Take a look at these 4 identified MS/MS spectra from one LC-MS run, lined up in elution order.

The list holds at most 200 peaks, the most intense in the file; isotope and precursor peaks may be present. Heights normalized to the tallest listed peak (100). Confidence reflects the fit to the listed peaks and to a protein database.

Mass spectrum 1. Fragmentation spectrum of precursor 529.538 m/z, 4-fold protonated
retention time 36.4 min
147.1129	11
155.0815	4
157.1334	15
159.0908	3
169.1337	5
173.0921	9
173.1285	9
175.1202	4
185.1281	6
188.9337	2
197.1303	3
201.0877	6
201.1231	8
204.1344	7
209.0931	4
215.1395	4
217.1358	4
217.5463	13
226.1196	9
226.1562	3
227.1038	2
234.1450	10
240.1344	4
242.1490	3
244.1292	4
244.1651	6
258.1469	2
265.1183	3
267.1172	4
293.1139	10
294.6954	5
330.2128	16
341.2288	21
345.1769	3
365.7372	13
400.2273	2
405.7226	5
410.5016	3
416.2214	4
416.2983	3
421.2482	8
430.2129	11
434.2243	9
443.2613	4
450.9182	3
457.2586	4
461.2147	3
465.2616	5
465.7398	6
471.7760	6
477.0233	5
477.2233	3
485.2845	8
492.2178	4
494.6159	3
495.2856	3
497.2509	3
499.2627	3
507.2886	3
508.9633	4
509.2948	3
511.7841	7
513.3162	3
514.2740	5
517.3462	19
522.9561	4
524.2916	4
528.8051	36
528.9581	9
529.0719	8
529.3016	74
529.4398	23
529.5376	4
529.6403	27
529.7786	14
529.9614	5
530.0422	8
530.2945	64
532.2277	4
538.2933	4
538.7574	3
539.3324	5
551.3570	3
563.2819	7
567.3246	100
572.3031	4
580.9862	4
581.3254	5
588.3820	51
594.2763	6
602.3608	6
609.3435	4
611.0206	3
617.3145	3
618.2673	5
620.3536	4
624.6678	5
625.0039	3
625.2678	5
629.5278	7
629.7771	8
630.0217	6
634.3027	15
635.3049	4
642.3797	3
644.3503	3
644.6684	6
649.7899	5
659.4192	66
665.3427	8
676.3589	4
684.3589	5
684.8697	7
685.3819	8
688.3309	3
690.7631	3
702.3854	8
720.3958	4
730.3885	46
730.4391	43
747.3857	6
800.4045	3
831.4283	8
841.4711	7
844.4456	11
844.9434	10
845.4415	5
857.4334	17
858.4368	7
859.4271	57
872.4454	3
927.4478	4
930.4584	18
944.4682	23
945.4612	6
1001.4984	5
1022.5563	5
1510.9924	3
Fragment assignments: y1 at 147.1129; a2 at 157.1334; y3-H2O++ at 173.0921; b2 at 185.1281; y2 at 234.1450; y3-H2O at 345.1769; y4 at 434.2243; b13+++ at 494.6159; b5-H2O at 507.2886; p++++ at 529.5376; b11++ at 620.3536; y6 at 634.3027; y6 isotope at 635.3049; y12-H2O++ at 665.3427; b12-NH3++ at 676.3589; b12++ at 684.8697; y7 at 747.3857; y15++ at 844.4456; y15++ isotope at 844.9434; y15++ 2nd isotope at 845.4415; y18++ at 1022.5563
Rank 1: ALDKPSRLTEKELAEAESK
P(correct): 0.90
PTMs: none
Theoretical neutral mass: 2114.1219 Da
Cleavages seen: 9 of 18
Looks chimeric with: RLAPEYEAAATRLK (3+, m/z 530.30): b3 at 341.2288; y3 at 416.2983; y4 at 517.3462; b5 at 567.3246; y5 at 588.3820; y6 at 659.4192; b6 at 730.3885; b7 at 859.4271; b9 at 1001.4984

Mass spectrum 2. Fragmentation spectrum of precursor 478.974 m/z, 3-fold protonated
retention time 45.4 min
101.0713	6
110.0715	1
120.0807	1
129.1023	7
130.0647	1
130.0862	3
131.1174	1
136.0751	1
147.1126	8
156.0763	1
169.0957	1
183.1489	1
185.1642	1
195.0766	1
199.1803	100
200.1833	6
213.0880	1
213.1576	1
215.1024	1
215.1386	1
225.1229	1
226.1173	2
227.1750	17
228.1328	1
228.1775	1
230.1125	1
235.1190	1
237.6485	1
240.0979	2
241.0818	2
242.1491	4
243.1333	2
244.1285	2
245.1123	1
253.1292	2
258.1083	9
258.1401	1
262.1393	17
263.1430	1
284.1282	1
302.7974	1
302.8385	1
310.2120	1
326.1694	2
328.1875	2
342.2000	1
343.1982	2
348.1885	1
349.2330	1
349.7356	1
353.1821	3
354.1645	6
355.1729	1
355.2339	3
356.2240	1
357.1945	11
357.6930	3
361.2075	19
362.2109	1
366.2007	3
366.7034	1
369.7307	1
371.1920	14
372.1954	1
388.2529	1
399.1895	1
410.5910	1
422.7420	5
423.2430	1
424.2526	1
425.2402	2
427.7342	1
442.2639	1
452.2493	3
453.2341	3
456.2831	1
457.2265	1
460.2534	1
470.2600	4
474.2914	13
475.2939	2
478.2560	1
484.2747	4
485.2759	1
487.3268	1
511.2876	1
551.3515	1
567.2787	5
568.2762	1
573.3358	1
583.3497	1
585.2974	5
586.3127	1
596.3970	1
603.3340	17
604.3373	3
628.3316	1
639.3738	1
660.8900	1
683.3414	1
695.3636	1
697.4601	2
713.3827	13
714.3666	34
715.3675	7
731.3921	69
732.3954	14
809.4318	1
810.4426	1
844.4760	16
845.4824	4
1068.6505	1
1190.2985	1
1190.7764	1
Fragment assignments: Q immonium at 101.0713; y1-H2O at 129.1023; y1-NH3 at 130.0862; y1 at 147.1126; b2-H2O at 226.1173; b2 at 244.1285; y2-NH3 at 258.1401; y6++ at 349.2330; y6++ isotope at 349.7356; b7++ at 369.7307; y3 at 388.2529; y4 at 487.3268; b5 at 511.2876; y11++ at 596.3970; b6 at 639.3738; y6 at 697.4601
Rank 1: KDPAVKVPLVLQK
P(correct): 0.90
PTMs: none
Theoretical neutral mass: 1433.8970 Da
Cleavages seen: 7 of 12
Looks chimeric with: LIQEIVDK (2+, m/z 479.28): b2 at 227.1750; y2 at 262.1393; b3 at 355.2339; y3 at 361.2075; y4 at 474.2914; b4 at 484.2747; y5 at 603.3340; y6 at 731.3921; y7 at 844.4760

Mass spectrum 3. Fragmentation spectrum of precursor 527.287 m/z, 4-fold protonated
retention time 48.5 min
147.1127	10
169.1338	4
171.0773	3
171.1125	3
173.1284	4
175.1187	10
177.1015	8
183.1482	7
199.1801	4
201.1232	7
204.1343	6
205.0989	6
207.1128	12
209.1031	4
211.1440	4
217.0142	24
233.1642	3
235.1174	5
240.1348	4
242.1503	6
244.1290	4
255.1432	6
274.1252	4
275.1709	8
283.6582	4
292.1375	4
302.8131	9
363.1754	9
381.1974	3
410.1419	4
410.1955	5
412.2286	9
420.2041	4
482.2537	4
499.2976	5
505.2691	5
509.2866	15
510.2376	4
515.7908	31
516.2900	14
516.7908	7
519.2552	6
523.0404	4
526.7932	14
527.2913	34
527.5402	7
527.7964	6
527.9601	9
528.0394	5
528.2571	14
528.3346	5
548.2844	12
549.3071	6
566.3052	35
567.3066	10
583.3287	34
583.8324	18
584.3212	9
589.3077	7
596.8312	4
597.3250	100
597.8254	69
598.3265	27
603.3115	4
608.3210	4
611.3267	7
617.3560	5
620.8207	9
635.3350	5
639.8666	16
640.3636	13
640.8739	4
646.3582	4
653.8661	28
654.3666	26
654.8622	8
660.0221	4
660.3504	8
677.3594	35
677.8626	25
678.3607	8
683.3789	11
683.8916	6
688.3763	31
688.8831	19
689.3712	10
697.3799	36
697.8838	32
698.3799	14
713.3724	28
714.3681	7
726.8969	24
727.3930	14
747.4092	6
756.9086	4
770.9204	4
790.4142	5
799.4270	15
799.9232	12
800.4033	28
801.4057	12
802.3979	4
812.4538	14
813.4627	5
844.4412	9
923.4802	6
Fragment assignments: y1 at 147.1127; int. VA at 171.1125; int. IS-CO at 173.1284; int. FG-CO at 177.1015; int. IS at 201.1232; y2 at 204.1343; int. FG at 205.0989; int. HA at 209.1031; int. PH at 235.1174; y5++ at 255.1432; y3 at 275.1709; y6++ at 283.6582; int. GPH at 292.1375; int. GPHA at 363.1754; y4 at 412.2286; y5 at 509.2866; b9++ at 515.7908; b9++ isotope at 516.2900; b9++ 2nd isotope at 516.7908; b4 at 548.2844; y6 at 566.3052; y6 isotope at 567.3066; b10++ at 597.3250; b10++ isotope at 597.8254; b10++ 2nd isotope at 598.3265; b16+++ at 611.3267; b11++ at 653.8661; b11++ isotope at 654.3666; b11++ 2nd isotope at 654.8622; b12-H2O++ at 688.3763; b12-H2O++ isotope at 688.8831; b12++ at 697.3799; b12++ isotope at 697.8838; b12++ 2nd isotope at 698.3799; y7 at 713.3724; b13++ at 770.9204; b14-H2O++ at 790.4142; b14++ at 799.4270; b14++ isotope at 799.9232; y8 at 800.4033; y8 isotope at 801.4057; y16++ at 844.4412
Rank 1: RYVEVGRVAYISFGPHAGK
P(correct): 0.99
PTMs: none
Theoretical neutral mass: 2105.1170 Da
Cleavages seen: 12 of 18

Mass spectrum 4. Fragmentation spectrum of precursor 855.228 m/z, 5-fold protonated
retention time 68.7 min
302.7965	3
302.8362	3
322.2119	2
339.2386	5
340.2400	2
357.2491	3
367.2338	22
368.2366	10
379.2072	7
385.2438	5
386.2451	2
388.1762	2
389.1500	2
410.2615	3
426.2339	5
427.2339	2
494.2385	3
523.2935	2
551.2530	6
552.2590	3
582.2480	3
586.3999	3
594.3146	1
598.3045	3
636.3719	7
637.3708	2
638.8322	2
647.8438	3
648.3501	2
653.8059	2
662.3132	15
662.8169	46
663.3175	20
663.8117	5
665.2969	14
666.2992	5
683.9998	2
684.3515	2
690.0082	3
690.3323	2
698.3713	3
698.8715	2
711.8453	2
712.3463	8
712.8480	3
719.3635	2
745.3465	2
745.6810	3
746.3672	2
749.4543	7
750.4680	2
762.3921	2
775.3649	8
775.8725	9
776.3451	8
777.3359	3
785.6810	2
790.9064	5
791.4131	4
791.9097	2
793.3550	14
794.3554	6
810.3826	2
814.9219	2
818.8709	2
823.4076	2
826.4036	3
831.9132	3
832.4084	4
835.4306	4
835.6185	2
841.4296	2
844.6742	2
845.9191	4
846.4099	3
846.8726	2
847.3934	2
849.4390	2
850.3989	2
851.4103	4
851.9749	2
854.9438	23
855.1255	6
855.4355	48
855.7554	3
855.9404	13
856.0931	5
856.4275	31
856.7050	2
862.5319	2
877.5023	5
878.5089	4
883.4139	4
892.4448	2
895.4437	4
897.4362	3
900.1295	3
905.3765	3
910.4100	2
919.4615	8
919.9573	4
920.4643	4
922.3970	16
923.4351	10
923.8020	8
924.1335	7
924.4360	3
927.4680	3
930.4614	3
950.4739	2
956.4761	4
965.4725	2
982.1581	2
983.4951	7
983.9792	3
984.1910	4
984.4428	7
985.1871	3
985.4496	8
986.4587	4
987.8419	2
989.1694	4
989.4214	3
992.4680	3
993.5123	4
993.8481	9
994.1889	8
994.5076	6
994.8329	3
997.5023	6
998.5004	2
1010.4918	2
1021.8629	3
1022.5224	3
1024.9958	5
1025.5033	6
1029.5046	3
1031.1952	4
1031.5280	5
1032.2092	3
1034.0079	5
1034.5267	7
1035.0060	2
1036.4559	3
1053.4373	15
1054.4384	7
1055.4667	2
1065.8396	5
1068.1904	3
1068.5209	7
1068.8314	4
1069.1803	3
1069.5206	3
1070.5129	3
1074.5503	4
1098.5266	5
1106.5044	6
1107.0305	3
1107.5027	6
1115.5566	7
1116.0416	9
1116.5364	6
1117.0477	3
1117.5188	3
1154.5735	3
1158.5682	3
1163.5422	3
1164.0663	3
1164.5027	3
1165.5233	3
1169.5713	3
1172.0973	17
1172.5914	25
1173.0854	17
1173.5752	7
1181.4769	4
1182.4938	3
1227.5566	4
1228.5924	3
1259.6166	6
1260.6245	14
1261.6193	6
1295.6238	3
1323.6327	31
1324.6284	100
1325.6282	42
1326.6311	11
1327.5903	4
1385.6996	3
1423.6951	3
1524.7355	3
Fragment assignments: int. LPK at 339.2386; int. LPK isotope at 340.2400; y3 at 379.2072; y7-H2O++ at 388.1762; int. QME at 389.1500; int. PKEA at 426.2339; int. PKEA isotope at 427.2339; y4 at 494.2385; y5 at 551.2530; y5 isotope at 552.2590; y10-H2O++ at 582.2480; b10++ at 598.3045; int. PKEAPI at 636.3719; int. PKEAPI isotope at 637.3708; b11-H2O++ at 638.8322; b11++ at 647.8438; b11++ isotope at 648.3501; y6 at 665.2969; y6 isotope at 666.2992; b12++ at 698.3713; b12++ isotope at 698.8715; b14++ at 790.9064; b14++ isotope at 791.4131; b14++ 2nd isotope at 791.9097; y7 at 793.3550; y7 isotope at 794.3554; b15-H2O++ at 845.9191; b15-NH3++ at 846.4099; y8-NH3 at 905.3765; b16++ at 919.4615; b16++ isotope at 919.9573; b16++ 2nd isotope at 920.4643; y8 at 922.3970; y17-H2O++ at 956.4761; y17++ at 965.4725; b17++ at 983.4951; b26+++ at 993.5123; b26+++ isotope at 993.8481; b26+++ 2nd isotope at 994.1889; b8 at 997.5023; b8 isotope at 998.5004; b18-H2O++ at 1024.9958; b18-H2O++ isotope at 1025.5033; b27+++ at 1031.1952; b27+++ isotope at 1031.5280; b18++ at 1034.0079; y9 at 1053.4373; y9 isotope at 1054.4384; b19-NH3++ at 1107.0305; b19++ at 1115.5566; b20++ at 1172.0973; b20++ isotope at 1172.5914; b20++ 2nd isotope at 1173.0854; y10 at 1181.4769
Rank 1: IFLSERHNPTVTGQQEQTYLPKEAPILQMEQNGDFGR
P(correct): 0.99
PTMs: none
Theoretical neutral mass: 4271.1070 Da
Cleavages seen: 19 of 36

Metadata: Material from Mus musculus was analysed. Sample details: strain: NRAS-mutated mouse melanoma cells; material: cultured melanoma cells; medium: HAM F-12 with 10% fetal bovine serum; extract: anti-ARAF immunoprecipitation, on-bead tryptic digest. Protease used: trypsin. How were the spectra acquired? On Q Exactive HF-X, using HCD.